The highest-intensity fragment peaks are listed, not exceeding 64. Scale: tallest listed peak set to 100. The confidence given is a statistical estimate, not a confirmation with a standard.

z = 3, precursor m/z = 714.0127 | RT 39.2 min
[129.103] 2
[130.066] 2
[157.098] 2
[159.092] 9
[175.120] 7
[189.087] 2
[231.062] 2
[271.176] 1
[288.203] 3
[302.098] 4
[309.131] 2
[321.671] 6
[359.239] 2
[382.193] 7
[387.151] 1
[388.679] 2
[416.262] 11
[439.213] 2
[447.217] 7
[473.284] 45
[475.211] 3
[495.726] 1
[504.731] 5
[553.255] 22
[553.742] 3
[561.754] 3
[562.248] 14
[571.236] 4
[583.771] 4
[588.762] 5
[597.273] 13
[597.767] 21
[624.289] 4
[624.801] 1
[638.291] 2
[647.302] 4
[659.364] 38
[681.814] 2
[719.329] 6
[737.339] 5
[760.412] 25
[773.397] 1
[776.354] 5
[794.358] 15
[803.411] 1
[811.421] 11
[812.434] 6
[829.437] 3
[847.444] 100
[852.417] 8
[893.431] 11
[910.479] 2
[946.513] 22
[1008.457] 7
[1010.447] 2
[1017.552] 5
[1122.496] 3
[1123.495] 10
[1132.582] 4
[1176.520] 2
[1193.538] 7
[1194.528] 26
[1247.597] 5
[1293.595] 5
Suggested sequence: MIHGNPSGVDN(deam)AVSTWGGALR
Certainty: 0.99
Elemental formula: C91H142N28O30S
Calculated monoisotopic mass: 2139.0167 Da
Precursor mass error: -0.2 ppm
Explained intensity: 87%
Source protein: Mevalonate kinase (MVK, Q03426)
Protein positions: 195-215
Taxon: Homo sapiens
Residues the ladder does not order: M1-H3, P6-S7
Ion assignments:
internal GV-28 129.103
internal GV 157.098
imm W 159.092
y1 175.120
internal ST 189.087
internal DN(deam) 231.062
y2-17 271.176
y2 288.203
internal DN(deam)A 302.098
internal HGN 309.131
y6-17(2+) 321.671
y3 359.239
b3 382.193
internal GVDN(deam) 387.151
b8-18(2+) 388.679
y4 416.262
b4 439.213
b9(2+) 447.217
y5 473.284
b10-18(2+) 495.726
b10(2+) 504.731
b5 553.255
b11-17(2+) 553.742
b11(2+) 562.248
internal PSGVDN(deam) 571.236
b12-18(2+) 588.762
b12(2+) 597.767
b13-18(2+) 638.291
b13(2+) 647.302
y6 659.364
b14-18(2+) 681.814
b7-18 719.329
b7 737.339
y7 760.412
b8-18 776.354
b8 794.358
y8-18 829.437
y8 847.444
b9 893.431
y9 946.513
b10 1008.457
y10 1017.552
b11 1123.495
y11 1132.582
b12-18 1176.520
b12 1194.528
y12 1247.597
b13 1293.595

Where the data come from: Biological source: Homo sapiens. Proteolysis: trypsin. Fragmentation mode: HCD.